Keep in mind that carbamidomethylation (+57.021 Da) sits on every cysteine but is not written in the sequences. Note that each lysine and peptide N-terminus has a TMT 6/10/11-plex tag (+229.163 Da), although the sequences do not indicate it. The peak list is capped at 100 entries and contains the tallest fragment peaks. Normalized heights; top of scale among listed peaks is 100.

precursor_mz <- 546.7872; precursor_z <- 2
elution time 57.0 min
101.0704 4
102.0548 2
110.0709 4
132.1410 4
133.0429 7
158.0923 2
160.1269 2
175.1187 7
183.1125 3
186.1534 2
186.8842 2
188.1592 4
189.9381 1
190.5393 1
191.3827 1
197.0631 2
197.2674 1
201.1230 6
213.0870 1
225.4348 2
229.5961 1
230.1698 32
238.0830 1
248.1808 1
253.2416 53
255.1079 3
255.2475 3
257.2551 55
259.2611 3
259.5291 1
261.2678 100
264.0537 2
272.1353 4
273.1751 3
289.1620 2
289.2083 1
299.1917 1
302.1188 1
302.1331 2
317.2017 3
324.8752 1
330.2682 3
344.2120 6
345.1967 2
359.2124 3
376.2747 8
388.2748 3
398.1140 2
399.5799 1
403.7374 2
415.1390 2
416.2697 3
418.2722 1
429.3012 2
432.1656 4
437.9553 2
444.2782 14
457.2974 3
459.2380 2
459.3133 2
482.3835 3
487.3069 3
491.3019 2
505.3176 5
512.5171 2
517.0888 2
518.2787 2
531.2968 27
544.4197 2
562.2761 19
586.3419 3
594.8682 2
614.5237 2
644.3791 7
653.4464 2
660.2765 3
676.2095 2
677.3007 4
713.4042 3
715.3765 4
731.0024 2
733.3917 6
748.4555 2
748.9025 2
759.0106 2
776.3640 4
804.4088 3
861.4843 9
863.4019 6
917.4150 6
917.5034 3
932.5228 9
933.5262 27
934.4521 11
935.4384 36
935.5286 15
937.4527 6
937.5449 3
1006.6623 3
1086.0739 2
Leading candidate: SVDICNR (99%)
Mods: only the fixed ones
From protein: Glutamate receptor, ionotropic, invertebrate (MGAL_10B009685, A0A8B6G384)
Residues: 356-362
Precursor neutral mass: 1091.560 Da
Peak labels: imm C(cam) at 133.0429, y1-NH3+ at 158.0923, y1+ at 175.1187, whole tag at 230.1698, y2-NH3+ at 272.1353, y2+ at 289.1620, a1+ at 289.2083, b1+ at 317.2017, a2+ at 388.2748, b2+ at 416.2697, y3-NH3+ at 432.1656, b3+ at 531.2968, y4+ at 562.2761, b4+ at 644.3791, y5-NH3+ at 660.2765, y5+ at 677.3007, y6+ at 776.3640, b5+ at 804.4088

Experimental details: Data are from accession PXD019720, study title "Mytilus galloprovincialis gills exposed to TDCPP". The analysed material came from Mytilus galloprovincialis. Recorded for this sample: run type: fraction series; material: gills; mixed conditions: control, solvent control (acetone) and TDCPP 10 µg/L at 7 and 28 days; extract: high pH reversed-phase peptide fraction; fraction: fraction 3. The sample was digested using trypsin. Analysis was carried out on LTQ Orbitrap Elite.